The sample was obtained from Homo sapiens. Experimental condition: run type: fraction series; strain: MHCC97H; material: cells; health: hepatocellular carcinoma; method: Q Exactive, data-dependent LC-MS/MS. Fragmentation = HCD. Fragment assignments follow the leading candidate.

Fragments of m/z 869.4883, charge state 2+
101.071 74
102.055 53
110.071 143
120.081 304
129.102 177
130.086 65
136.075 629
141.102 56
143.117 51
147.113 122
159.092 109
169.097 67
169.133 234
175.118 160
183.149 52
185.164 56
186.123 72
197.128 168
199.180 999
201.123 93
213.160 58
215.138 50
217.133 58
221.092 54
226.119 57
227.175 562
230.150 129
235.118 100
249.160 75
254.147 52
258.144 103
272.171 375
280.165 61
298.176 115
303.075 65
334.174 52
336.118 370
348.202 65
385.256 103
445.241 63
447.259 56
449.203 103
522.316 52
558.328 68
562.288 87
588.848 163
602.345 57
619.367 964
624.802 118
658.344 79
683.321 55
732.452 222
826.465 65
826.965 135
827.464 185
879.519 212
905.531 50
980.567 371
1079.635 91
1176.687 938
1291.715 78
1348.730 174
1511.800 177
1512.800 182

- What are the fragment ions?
  175.118 (y1 +R), 272.171 (y2 +P), 385.256 (y3 +L), 522.316 (y4 +H), 619.367 (y5 +P), 732.452 (y6 +L), 879.519 (y7 +F), 980.567 (y8 +T), 1079.635 (y9 +V), 1176.687 (y10 +P), 588.848 (y10^2), 1291.715 (y11 +D), 1348.730 (y12 +G), 1511.800 (y13 +Y), 227.175 (b2 +II), 447.259 (b4 +YG), 562.288 (b5 +D), 602.345 (y5-NH3), 199.180 (a2), 169.133 (internal-PV-CO), 197.128 (internal-PV), 201.123 (internal-VT), 221.092 (internal-YG), 235.118 (internal-PH), 280.165 (internal-PVT-H2O), 298.176 (internal-PVT), 334.174 (internal-IYG), 336.118 (internal-YGD), 348.202 (internal-LPH), 445.241 (internal-PVTF), 449.203 (internal-IYGD), 558.328 (internal-PVTFL), 110.071 (Imm-H), 120.081 (Imm-F), 136.075 (Imm-Y), 1512.800 (y13+i)

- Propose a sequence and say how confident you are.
  IIYGDPVTFLPHLPR, very high

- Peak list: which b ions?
  b2, b4 and b5.

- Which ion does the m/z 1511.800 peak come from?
  m/z 1511.800 is y13: the last 13 residues (YGDPVTFLPHLPR), charge 1+.